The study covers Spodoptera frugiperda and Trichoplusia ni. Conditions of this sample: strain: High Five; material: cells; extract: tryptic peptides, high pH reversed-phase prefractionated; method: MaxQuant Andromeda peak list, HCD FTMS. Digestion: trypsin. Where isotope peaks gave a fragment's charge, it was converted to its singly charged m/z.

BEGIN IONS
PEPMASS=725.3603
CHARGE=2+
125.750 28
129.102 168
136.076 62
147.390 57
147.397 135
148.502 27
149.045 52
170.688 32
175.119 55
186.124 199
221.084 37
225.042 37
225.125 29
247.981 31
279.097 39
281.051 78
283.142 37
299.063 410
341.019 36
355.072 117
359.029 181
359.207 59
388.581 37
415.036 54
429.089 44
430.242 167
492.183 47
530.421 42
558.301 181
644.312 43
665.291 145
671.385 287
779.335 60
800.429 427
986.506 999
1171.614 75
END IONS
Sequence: YDGKWEIQAPSR (99%)
Chemical formula: C65H96N18O20
Precursor mass error: +0.8 ppm
Explained intensity: 58%
Cleavages seen: 8 of 11
Protein match: Calnexin (LOC113508548, A0A7E5X4Y7)
Protein positions: 89-100
Neutral mass: 1448.706 Da
Peak identities: 136.076: imm(Y); 175.119: y1; 186.124: internal-GK; 279.097: b2; 359.207: y3; 430.242: y4; 558.301: y5; 671.385: y6; 779.335: b6; 800.429: y7; 986.506: y8; 1171.614: y10